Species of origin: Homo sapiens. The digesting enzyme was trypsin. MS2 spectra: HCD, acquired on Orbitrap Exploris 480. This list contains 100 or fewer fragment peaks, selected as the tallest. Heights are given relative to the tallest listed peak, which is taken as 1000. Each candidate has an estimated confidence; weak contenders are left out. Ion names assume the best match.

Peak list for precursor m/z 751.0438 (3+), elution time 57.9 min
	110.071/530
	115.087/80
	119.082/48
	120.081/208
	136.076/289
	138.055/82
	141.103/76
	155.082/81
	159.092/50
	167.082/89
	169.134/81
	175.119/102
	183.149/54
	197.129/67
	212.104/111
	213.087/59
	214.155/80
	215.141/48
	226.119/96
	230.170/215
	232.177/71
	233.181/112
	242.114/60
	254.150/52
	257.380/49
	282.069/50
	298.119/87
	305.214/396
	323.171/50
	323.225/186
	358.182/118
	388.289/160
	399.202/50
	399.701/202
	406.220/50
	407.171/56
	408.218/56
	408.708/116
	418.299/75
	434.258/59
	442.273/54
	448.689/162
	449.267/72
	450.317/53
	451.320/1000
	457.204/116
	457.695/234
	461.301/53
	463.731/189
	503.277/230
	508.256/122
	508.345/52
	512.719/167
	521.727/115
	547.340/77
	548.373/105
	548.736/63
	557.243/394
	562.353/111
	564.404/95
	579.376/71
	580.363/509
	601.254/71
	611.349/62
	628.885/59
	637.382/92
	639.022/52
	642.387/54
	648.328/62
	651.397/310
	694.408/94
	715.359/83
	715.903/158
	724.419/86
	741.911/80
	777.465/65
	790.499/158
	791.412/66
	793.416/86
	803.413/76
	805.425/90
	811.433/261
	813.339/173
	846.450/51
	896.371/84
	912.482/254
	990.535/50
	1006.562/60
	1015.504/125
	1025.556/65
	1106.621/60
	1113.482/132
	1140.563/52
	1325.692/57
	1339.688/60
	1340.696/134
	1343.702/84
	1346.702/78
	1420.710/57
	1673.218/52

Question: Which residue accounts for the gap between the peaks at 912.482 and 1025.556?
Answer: A gap of 113.074 fits leucine or isoleucine (L/I), residue mass 113.084.

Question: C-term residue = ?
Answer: The residue is lysine (K).

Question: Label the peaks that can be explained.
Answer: 451.320 is y1, 580.363 is y2, 305.214 is intact tag, 651.397 is y3, 811.433 is y4, 912.482 is y5, 503.277 is b2-98, 813.339 is b4, 1113.482 is b7, 1015.504 is b7-98, 562.353 is y2-18, 793.416 is y4-18, 896.371 is b5-18, 715.359 is b4-98, 601.254 is b2, 1025.556 is y6, 434.258 is b1, 406.220 is y4^2

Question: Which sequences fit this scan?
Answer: [TMTpro]-ES[Phospho]PDTQALLTC[Carbamidomethyl]AEK[TMTpro] (confident, 99%)

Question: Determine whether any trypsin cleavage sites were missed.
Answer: None were missed.

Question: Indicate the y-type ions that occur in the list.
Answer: y1, y2, y3, y4, y5 and y6.